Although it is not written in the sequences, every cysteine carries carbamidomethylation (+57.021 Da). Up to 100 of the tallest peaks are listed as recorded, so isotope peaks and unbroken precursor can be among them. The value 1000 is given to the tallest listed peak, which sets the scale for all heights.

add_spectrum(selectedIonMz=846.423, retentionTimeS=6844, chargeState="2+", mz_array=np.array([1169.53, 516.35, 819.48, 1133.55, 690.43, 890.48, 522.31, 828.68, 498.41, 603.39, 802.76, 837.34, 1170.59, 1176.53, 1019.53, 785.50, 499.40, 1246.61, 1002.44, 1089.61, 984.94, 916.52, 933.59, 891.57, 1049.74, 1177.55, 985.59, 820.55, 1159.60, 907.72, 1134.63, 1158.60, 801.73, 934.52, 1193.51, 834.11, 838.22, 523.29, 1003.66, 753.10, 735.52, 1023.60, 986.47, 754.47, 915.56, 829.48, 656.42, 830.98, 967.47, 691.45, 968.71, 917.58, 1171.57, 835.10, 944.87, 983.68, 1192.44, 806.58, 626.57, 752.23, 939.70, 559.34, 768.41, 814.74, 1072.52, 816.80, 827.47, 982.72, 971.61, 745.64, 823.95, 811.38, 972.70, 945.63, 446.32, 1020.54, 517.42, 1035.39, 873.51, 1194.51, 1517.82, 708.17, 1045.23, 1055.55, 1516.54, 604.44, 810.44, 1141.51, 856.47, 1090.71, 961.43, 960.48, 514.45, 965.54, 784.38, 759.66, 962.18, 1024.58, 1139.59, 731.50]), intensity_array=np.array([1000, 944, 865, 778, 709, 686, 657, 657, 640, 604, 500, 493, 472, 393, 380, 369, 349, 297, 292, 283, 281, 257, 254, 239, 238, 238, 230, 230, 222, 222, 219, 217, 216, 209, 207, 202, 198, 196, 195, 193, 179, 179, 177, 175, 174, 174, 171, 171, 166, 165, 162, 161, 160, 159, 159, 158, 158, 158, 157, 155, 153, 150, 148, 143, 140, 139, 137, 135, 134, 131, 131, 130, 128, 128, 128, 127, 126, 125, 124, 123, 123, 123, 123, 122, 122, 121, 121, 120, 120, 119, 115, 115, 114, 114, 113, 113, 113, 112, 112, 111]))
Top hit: LANFLNEAESSPLMR [high]
Chemical formula: C73H118N20O24S
Theoretical neutral mass: 1690.8349 Da
Share of listed intensity explained: 44%
Cleavages seen: 10 of 14
Measured neutral mass: 1690.831 Da
Residues the ladder does not order: L1-A2, N3-F4, P12-M14
Peak annotations: 516.35 (y4), 603.39 (y5), 690.43 (y6), 819.48 (y7), 890.48 (y8), 1019.53 (y9), 1133.55 (y10), 1246.61 (y11), 754.47 (y13^2), 446.32 (b4), 559.34 (b5), 873.51 (b8), 1002.44 (b9), 1089.61 (b10), 1176.53 (b11), 1517.82 (b14), 498.41 (y4-18), 656.42 (b6-17), 856.47 (b8-17), 1072.52 (b10-17), 1158.60 (b11-18), 1159.60 (b11-17), 837.34 (p-18^2), 517.42 (y4+i), 604.44 (y5+i), 691.45 (y6+i), 820.55 (y7+i), 891.57 (y8+i), 1020.54 (y9+i), 1090.71 (b10+i), 1134.63 (y10+i), 1177.55 (b11+i)

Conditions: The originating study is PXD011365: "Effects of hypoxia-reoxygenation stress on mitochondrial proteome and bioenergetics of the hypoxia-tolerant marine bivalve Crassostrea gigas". Material from Magallana gigas was analysed. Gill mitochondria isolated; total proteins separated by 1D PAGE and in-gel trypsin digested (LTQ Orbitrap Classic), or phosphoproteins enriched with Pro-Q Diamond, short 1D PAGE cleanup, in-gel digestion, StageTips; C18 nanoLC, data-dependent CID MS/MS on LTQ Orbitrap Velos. Sample details: material: gill mitochondria; extract: phosphoprotein-enriched mitochondrial proteins. The proteins were cleaved with trypsin. Fragmented by CID. Fragment masses are of low resolution, good to about 0.5 m/z.